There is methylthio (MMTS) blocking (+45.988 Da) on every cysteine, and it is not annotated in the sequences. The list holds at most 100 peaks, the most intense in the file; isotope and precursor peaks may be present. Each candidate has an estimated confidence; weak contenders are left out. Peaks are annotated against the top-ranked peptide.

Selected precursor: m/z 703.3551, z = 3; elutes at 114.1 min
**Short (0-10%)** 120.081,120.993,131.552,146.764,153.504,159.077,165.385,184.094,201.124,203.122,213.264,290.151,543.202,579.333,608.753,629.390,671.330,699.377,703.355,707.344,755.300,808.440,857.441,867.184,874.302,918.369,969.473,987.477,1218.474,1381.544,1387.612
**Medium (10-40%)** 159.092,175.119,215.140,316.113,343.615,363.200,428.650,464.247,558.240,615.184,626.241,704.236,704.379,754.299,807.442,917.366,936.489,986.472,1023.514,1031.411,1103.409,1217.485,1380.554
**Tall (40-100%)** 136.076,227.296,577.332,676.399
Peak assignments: 175.119 y1 +R | 363.200 y3 +ST | 464.247 y4 +T | 577.332 y5 +I | 676.399 y6 +V | 807.442 y7 +M | 936.489 y8 +E | 1023.514 y9 +S | 558.240 b5 | 671.330 b6 +L | 986.472 b9 +SLD | 215.140 a2 | 703.355 prec^3 | 316.113 internal EGE | 808.440 y7 M+1 | 987.477 b9 M+1
Likeliest peptide: IEGEELSLDVSEMVITSTR
Chance of being right: 99%
Close rivals: nothing close
Formula: C88H150N22O35S
Theoretical neutral mass: 2107.0355 Da
Intensity explained: 34%
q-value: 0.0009
Protein: Sucrose-phosphate synthase 1 (SPS1, Q94BT0)

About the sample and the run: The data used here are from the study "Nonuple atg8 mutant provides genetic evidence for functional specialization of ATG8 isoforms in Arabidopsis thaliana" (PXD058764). The sample was sourced from Arabidopsis thaliana. Recorded for this sample: strain: Col-0; material: seedlings, 7-day-old; extract: streptavidin pull-down of biotinylated proteins, on-bead trypsin digest. Cleaved with trypsin. Instrument used: Orbitrap Exploris 480. Fragmentation used: HCD.